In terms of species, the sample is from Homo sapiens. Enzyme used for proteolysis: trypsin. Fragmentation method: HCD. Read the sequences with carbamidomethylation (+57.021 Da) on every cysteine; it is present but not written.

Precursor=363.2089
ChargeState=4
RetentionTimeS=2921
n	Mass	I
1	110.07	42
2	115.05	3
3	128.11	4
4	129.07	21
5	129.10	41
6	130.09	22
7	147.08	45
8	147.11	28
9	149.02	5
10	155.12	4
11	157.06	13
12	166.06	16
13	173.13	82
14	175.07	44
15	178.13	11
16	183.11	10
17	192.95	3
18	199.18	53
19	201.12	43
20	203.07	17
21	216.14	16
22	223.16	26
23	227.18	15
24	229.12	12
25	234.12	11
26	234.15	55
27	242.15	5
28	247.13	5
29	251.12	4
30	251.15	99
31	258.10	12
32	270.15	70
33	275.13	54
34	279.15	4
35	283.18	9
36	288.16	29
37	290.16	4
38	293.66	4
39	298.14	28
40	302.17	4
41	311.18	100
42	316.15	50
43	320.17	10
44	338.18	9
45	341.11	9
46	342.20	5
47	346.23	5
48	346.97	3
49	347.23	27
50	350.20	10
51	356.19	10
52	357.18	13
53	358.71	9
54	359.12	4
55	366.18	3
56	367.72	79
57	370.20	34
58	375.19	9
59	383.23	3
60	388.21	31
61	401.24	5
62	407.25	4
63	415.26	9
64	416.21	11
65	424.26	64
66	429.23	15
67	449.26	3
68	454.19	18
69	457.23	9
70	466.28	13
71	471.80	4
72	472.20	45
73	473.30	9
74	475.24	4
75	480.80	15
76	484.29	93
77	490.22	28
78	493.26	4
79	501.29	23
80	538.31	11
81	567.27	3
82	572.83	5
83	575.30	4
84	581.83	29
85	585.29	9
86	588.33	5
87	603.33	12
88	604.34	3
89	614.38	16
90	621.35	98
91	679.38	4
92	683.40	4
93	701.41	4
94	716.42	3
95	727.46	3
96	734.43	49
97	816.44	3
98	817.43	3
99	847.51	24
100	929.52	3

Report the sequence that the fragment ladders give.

The neutral mass calculated from the precursor m/z 363.2089 and charge 4+ is 1448.806 Da.

Series: y; read from: C-terminus; start: water plus a proton (19.018):
y1 147.11: +128.09 = K
y2 234.15: +87.04 = S
y3 347.23: +113.08 = L/I
y4 484.29: +137.06 = H
y5 621.35: +137.06 = H
y6 734.43: +113.08 = L/I
y7 847.51: +113.08 = L/I
Taking the last y ion from MH+ leaves 602.30 = residues not identified by this step

b ladder as read from the N-terminus, with a proton (1.007) as the base:
b2 175.07: +174.06 = perhaps S + S
b3 288.16: +113.09 = L/I
b4 375.19: +87.03 = S
b5 490.22: +115.03 = D

The complement of y 847.51 lies 113.09 from b 490.22: L/I

From these steps alone: [gap 174.06]LSDLLLHHLSK. I and L are not distinguished.

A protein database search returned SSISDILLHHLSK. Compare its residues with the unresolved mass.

174.06: SS, 174.064 by calculation
Calculated mass 1448.799 Da; observed 1448.806 Da.

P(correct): 0.99
Identified fragments:
- 147.11: y1 +K
- 234.15: y2 +S
- 347.23: y3 +L
- 484.29: y4 +H
- 621.35: y5 +H
- 311.18: y5^2+
- 734.43: y6 +L
- 367.72: y6^2+
- 847.51: y7 +L
- 424.26: y7^2+
- 283.18: y7^3+
- 480.80: y8^2+ +I
- 538.31: y9^2+ +D
- 581.83: y10^2+ +S
- 175.07: b2 +SS
- 288.16: b3 +I
- 375.19: b4 +S
- 490.22: b5 +D
- 129.10: y1-H2O
- 130.09: y1-NH3
- 216.14: y2-H2O
- 466.28: y4-H2O
- 302.17: y5-H2O^2+
- 716.42: y6-H2O
- 358.71: y6-H2O^2+
- 415.26: y7-H2O^2+
- 471.80: y8-H2O^2+
- 572.83: y10-H2O^2+
- 157.06: b2-H2O
- 270.15: b3-H2O
- 357.18: b4-H2O
- 472.20: b5-H2O
- 585.29: b6-H2O
- 147.08: a2
- 173.13: internal-SI-CO
- 183.11: internal-SI-H2O
- 199.18: internal-IL-CO
- 201.12: internal-SI
- 203.07: internal-SD
- 223.16: internal-LH-CO
- 227.18: internal-IL
- 229.12: internal-DI
- 247.13: internal-HH-CO
- 251.15: internal-LH
- 275.13: internal-HH
- 298.14: internal-ISD-H2O
- 316.15: internal-ISD
- 320.17: internal-HLS-H2O
- 338.18: internal-HLS
- 342.20: internal-DIL
- 388.21: internal-LHH
- 429.23: internal-ISDI
- 475.24: internal-HHLS
- 501.29: internal-LLHH
- 110.07: imm(H)